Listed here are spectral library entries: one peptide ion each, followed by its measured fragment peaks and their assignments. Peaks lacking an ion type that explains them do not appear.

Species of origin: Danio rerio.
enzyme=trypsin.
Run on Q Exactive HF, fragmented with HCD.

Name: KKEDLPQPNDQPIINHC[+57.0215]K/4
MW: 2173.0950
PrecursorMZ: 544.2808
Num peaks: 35
110.0722 118 imm(H)
129.1026 303 b2^2
147.1132 111 y1
212.1033 294 internal PN
226.1189 418 internal PQ
307.1442 329 y2
327.1299 402 internal PND
356.2060 270 b6^2
411.7220 227 b7-NH3^2
420.2346 346 b7^2
441.2390 219 y7^2
444.2032 262 y3
445.8892 151 y11^3
455.1887 404 internal QPND
496.7580 90 y8-NH3^2
501.2719 166 b4
552.2399 134 internal PQPND
558.2458 433 y4
583.3008 151 b10^2
596.3445 137 b5-H2O
614.3527 636 b5
619.8063 89 y10^2
638.8141 108 b11-NH3^2
647.3278 150 b11^2
647.8311 166 b11^2+i
654.3006 125 y5-NH3
659.8171 218 y11-NH3^2
668.3290 939 y11^2
671.3310 721 y5
723.8481 135 y12-NH3^2
784.4092 155 y6
839.4670 245 b7
881.4699 999 y7
992.5086 158 y8-NH3
1124.5540 130 y9
Confidence: high

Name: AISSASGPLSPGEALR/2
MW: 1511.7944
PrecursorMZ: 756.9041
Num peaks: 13
157.1329 537 a2
175.1187 832 y1
185.1280 299 b2
268.1636 390 internal GPL
341.1760 198 b4-H2O
412.2182 254 b5-H2O
642.3601 877 y6
729.3797 382 y7
939.5322 753 y9
996.5540 823 y10
1083.5719 999 y11
1154.6012 251 y12
1328.6671 362 y14
Confidence: high

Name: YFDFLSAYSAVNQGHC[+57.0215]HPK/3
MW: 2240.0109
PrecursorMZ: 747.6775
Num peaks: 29
110.0719 128 imm(H)
120.0814 486 imm(F)
129.1023 157 y1-H2O
136.0761 999 imm(Y)
147.1130 109 y1
235.1100 63 internal AY
244.1657 189 y2
261.1611 61 internal FL
263.1028 122 internal FD
283.1442 554 a2
311.1389 126 b2
376.1902 68 internal DFL
426.1661 262 b3
617.8031 92 y11^2
699.3243 149 y12^2
734.8408 125 y13^2
735.3402 194 y6
778.3636 408 y14^2
834.8999 108 y15^2
835.4019 137 y15^2+i
908.4471 88 y16^2
965.9490 171 y17^2
966.4492 243 y17^2+i
977.4430 231 y8
1076.5159 105 y9
1147.5519 75 y10
1234.5867 171 y11
1397.6477 77 y12
1555.7166 69 y14
Confidence: high

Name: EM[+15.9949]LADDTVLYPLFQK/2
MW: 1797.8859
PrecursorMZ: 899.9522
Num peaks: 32
120.0814 186 imm(F)
129.1029 99 y1-H2O
130.0865 43 y1-NH3
136.0760 86 imm(Y)
147.1132 102 y1
211.1447 52 internal PL
213.0876 101 b2-CH4SO
257.1597 53 y2-H2O
258.1451 62 y2-NH3
259.0753 422 b2-H2O
275.1711 87 y2
276.1346 56 internal FQ
277.0862 339 b2
300.1572 58 internal LAD
326.1695 41 b3-CH4SO
372.1593 411 b3-H2O
390.1691 154 b3
422.2400 211 y3
443.1964 159 b4-H2O
486.2728 64 internal PLFQ
558.2252 49 b5-H2O
632.3788 999 y5
774.2992 91 b7-H2O
795.4421 396 y6
873.3791 39 b8-H2O
908.5253 304 y7
1007.5964 142 y8
1108.6321 111 y9
1223.6627 97 y10
1338.7010 250 y11
1409.7415 155 y12
1522.8058 107 y13
Confidence: high